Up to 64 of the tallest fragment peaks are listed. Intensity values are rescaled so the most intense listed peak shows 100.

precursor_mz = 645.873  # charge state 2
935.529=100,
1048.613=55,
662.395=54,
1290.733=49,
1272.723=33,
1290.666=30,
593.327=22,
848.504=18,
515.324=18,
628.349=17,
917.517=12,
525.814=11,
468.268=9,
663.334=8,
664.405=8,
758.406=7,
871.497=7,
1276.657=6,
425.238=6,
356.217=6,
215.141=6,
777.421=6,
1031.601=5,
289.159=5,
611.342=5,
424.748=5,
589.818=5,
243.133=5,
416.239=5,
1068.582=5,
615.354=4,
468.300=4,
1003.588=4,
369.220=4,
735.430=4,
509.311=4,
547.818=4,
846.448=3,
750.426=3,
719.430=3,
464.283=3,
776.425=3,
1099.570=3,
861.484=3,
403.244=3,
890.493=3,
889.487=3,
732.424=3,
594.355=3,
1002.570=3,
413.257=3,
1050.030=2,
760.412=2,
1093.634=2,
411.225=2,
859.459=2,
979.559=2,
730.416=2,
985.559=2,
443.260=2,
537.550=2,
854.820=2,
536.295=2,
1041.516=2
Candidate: ELISK[+58.0055]FLLNR
Match probability: 75%
Annotated peaks: 289.16 y2 | 515.32 y4 | 662.40 y5 | 848.50 y6 | 424.75 y6++ | 935.53 y7 | 468.27 y7++ | 1048.61 y8 | 243.13 b2 | 356.22 b3 | 776.43 b6 | 889.49 b7 | 1002.57 b8 | 416.24 y6-NH3++ | 917.52 y7-H2O | 1031.60 y8-NH3 | 425.24 b4-H2O | 611.34 b5-H2O | 758.41 b6-H2O | 871.50 b7-H2O | 985.56 b8-NH3 | 215.14 a2 | 1290.73 parent | 890.49 b7 M+1

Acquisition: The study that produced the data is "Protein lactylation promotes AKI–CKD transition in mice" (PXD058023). Sample organism: Mus musculus. Sample details: material: kidney. The digesting enzyme was trypsin. Spectra from timsTOF Pro. Peaks come from MaxQuant's processed lists, in which most multiply charged fragments are given as 1+.